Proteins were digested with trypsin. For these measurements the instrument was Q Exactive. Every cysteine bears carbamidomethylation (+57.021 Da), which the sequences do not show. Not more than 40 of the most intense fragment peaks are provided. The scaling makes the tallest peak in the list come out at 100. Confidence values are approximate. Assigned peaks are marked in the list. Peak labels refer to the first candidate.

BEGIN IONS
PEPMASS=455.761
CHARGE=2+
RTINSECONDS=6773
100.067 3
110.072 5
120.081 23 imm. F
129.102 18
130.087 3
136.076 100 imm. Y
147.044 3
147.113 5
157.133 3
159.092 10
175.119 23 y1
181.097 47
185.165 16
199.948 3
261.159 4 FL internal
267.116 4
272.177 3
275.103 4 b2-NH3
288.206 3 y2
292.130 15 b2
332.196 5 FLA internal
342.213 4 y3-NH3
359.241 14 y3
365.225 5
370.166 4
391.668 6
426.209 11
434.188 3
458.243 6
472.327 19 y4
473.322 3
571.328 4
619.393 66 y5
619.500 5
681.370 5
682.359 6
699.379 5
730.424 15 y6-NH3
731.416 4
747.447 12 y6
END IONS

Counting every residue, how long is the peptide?
A total of 7 residues.

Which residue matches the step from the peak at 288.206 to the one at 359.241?
For a gap of 71.035, the match is alanine (A), with residue mass 71.037.

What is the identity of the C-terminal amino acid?
Arginine (R).

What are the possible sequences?
YQFLALR (prob. 99%)

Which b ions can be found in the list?
b2.

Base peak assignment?
The peak at m/z 136.076 is the ion imm. Y, which here means the immonium ion of tyrosine.

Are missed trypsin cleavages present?
Count: 0.

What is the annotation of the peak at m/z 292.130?
It is b2 at m/z 292.130: the first 2 residues (YQ), charge 1+.